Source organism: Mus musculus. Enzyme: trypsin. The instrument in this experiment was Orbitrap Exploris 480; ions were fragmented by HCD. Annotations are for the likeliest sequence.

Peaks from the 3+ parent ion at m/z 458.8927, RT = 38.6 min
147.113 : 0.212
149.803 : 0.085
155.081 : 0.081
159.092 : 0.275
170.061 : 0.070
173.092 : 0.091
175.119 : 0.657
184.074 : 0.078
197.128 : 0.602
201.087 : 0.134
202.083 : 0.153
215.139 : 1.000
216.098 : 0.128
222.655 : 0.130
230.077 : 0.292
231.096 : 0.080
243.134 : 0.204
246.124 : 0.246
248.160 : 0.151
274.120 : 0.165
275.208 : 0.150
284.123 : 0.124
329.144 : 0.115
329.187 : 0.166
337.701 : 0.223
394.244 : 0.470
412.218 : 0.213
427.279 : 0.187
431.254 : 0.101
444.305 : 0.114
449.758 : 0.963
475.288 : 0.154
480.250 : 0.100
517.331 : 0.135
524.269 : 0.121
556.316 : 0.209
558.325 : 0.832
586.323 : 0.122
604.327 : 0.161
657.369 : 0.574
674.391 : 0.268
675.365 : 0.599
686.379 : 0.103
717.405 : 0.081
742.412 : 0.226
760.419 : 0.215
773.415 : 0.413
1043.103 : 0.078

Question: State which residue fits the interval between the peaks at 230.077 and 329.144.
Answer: The spacing of 99.067 matches valine (V), whose residue mass is 99.068.

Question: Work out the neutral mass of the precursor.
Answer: 1373.656 Da; that is (m/z − 1.00728) times 3.

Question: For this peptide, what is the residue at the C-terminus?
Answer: Residue: lysine (K).

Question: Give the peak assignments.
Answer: y1 +K (147.11); y2 +K (275.21); y5 +PGE (558.33); y6 +Q (686.38); y7 +S (773.42); y8^2 +W (480.25); b2 +ND (230.08); b3 +V (329.14); a2 (202.08); PGE internal (284.12); PGEK internal (412.22); immonium W (159.09)

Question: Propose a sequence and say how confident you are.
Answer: NDVSWSQPGEKK
Estimated confidence: firm

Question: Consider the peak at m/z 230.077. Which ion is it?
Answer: m/z 230.077 = b2; the first 2 residues (ND), charge 1+.